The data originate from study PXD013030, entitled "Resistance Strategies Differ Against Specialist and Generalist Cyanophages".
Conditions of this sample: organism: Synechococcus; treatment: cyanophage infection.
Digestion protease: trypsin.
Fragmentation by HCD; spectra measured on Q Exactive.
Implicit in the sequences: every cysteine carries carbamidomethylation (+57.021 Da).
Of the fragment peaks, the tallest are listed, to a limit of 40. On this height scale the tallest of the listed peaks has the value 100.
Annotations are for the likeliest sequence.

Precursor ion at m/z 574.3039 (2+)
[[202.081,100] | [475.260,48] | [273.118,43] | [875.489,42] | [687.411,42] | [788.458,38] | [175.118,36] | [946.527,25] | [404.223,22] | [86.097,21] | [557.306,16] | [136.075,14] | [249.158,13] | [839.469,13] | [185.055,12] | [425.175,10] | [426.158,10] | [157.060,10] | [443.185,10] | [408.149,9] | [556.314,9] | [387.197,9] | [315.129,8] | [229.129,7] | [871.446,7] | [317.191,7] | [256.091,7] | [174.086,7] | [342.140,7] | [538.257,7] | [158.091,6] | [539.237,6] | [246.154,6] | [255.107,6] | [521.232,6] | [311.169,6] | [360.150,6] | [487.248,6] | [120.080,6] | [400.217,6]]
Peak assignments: 175.118 = y_1 | 246.154 = y_2 | 317.191 = y_3 | 404.223 = y_4 | 475.260 = y_5 | 687.411 = y_7 | 788.458 = y_8 | 875.489 = y_9 | 946.527 = y_10 | 202.081 = b_2 | 273.118 = b_3 | 360.150 = b_4 | 158.091 = y_1-NH3 | 229.129 = y_2-NH3 | 387.197 = y_4-NH3 | 556.314 = y_6-H2O | 557.306 = y_6-NH3 | 185.055 = b_2-NH3 | 255.107 = b_3-H2O | 256.091 = b_3-NH3 | 342.140 = b_4-H2O | 443.185 = b_5-H2O | 174.086 = a_2 | 86.097 = immonium L/I
What it could be:
#1 SNASTIVASAAR, 99%
Modifications: none
Molecular formula: C46H82N16O18
Calculated mass: 1146.5993 Da
Precursor error: -5.3 ppm
Bonds covered: 9 of 11
Precursor neutral mass: 1146.593 Da
Order not shown by the fragments: S1-N2, I6-V7